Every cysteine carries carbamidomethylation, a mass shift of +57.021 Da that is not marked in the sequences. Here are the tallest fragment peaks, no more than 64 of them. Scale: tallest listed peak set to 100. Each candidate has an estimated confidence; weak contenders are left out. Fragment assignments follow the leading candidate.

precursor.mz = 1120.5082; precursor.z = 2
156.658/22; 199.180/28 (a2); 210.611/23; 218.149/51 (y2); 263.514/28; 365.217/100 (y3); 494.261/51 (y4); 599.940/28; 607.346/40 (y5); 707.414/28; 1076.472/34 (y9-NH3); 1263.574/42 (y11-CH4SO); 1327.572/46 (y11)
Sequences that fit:
* LLSENNNQSM(ox)NNEEIEFAK [highly likely]
Precursor error: -2.0 ppm
Matched intensity: 75%
Cleavages seen: 5 of 18
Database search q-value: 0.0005
Protein: histidine kinase (Fjoh_3354, A5FEK4)
Observed mass: 2239.002 Da
Order not fixed by the main ion series: L1-Q8, S9-E14, A18-K19

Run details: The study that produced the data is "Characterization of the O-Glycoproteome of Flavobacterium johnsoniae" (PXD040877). Sample origin: Flavobacterium johnsoniae UW101. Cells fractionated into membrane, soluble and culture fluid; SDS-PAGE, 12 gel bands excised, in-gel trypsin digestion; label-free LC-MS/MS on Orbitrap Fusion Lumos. Sample conditions: strain: UW101; extract: SDS-PAGE gel bands, trypsin digest. The digesting enzyme was trypsin. MS instrument: Orbitrap Fusion Lumos.